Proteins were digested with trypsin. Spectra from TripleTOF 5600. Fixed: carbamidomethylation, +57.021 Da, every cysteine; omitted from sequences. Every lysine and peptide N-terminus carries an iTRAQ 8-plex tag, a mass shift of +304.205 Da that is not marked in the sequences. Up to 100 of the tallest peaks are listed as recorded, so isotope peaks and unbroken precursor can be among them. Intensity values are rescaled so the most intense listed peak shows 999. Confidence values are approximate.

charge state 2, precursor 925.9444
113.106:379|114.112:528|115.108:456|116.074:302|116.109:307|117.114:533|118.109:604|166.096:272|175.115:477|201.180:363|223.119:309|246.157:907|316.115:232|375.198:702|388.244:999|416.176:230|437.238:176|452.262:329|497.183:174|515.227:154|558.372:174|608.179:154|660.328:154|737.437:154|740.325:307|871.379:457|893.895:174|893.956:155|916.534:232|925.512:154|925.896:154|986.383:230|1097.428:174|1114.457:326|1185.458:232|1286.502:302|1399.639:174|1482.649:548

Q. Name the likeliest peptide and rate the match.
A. M(ox)LTAQDMSYDEAR
Match probability: 0.99

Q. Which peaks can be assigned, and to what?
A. 246.157 is y(2) | 375.198 is y(3) | 740.325 is y(6) | 871.379 is y(7) | 986.383 is y(8) | 1114.457 is y(9) | 1399.639 is y(12) | 1097.428 is y(9)-17 | 316.115 is int DEA | 113.106 is tag reporter | 114.112 is tag reporter | 115.108 is tag reporter | 116.109 is tag reporter | 117.114 is tag reporter | 118.109 is tag reporter